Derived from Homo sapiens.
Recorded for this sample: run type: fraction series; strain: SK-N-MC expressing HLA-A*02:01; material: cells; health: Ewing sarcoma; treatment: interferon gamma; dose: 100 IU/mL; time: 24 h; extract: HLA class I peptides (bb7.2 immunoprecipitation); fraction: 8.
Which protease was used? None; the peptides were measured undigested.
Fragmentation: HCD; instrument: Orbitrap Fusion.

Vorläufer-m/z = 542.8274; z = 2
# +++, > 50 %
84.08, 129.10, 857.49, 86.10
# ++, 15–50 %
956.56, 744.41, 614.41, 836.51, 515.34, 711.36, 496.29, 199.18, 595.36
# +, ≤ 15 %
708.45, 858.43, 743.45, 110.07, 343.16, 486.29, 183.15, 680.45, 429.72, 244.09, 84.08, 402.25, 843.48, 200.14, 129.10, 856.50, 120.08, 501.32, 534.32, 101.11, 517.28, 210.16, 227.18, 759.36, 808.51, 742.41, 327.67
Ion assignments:
84.08,imm(K-17)
86.10,imm(L/I)
101.11,a1
210.16,b2-18
343.16,VNE internal
402.25,y3
515.34,y4
534.32,parent-17^2
614.41,y5
743.45,y6
857.49,y7
956.56,y8
Proposed peptides: {"KVNEVLNRL": "very high, 99%"}
Modifications: none
Molecular formula: C47H85N15O14
Calculated mass: 1083.6400 Da
Mass error: +0.2 ppm
Bond coverage: 6 of 8
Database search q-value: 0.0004
Source protein: GTP-binding protein 4 (GTPBP4, Q9BZE4)
Protein positions: 352-360
Taxon: Homo sapiens
Precursor neutral mass: 1083.640 Da
Stretches of unproven order: N7-L9